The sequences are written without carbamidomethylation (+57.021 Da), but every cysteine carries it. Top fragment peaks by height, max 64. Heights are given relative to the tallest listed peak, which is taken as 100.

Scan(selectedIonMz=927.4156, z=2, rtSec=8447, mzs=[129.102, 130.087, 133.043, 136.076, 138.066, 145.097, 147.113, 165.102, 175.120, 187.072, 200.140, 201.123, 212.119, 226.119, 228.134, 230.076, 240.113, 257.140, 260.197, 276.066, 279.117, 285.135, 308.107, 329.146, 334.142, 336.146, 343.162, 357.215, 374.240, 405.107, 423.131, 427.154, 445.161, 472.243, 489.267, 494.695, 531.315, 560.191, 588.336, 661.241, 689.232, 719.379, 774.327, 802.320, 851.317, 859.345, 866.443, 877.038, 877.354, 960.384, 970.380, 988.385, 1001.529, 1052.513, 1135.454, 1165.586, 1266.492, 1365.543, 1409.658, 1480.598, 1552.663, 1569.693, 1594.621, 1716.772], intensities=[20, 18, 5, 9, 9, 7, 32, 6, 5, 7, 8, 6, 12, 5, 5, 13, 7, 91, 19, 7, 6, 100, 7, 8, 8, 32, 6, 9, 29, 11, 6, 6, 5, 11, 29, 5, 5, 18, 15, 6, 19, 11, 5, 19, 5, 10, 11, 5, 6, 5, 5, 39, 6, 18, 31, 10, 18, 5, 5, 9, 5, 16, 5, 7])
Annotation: 147.113 = y1 +K; 260.197 = y2 +L; 374.240 = y3 +N; 489.267 = y4 +D; 588.336 = y5 +V; 719.379 = y6 +M; 866.443 = y7 +F; 1052.513 = y9 +GE; 1165.586 = y10 +L; 1409.658 = y12 +DE; 1569.693 = y13 +C; 1716.772 = y14 +F; 285.135 = b2 +HF; 445.161 = b3 +C; 560.191 = b4 +D; 689.232 = b5 +E; 802.320 = b6 +L; 859.345 = b7 +G; 988.385 = b8 +E; 494.695 = b8²⁺; 1135.454 = b9 +F; 1266.492 = b10 +M; 1365.543 = b11 +V; 1480.598 = b12 +D; 1594.621 = b13 +N; 129.102 = y1-H2O; 130.087 = y1-NH3; 357.215 = y3-NH3; 472.243 = y4-NH3; 1552.663 = y13-NH3; 427.154 = b3-H2O; 970.380 = b8-H2O; 257.140 = a2; 661.241 = a5; 774.327 = a6; 960.384 = a8; 187.072 = GE internal; 200.140 = NL-CO internal; 228.134 = NL internal; 230.076 = DN internal; 276.066 = CD internal; 279.117 = FM internal; 308.107 = FC internal; 329.146 = VDN internal; 334.142 = GEF internal; 343.162 = DNL internal; 405.107 = CDE internal; 423.131 = FCD internal; 133.043 = Imm-C(cam)
Top hit: HFCDELGEFMVDNLK (prob. 0.99)
Monoisotopic mass: 1852.8124 Da | Precursor error: +2.3 ppm | Matched intensity: 86% | Species: Caenorhabditis elegans | Measured neutral mass: 1852.817 Da | Residues whose order the peaks leave open: none

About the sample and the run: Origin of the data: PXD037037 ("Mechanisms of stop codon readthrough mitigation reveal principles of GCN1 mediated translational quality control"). Species listed for the study: Caenorhabditis elegans and Homo sapiens. The protein sample was treated with trypsin for digestion. Peptides were fragmented with HCD and the spectra were recorded on Q Exactive HF.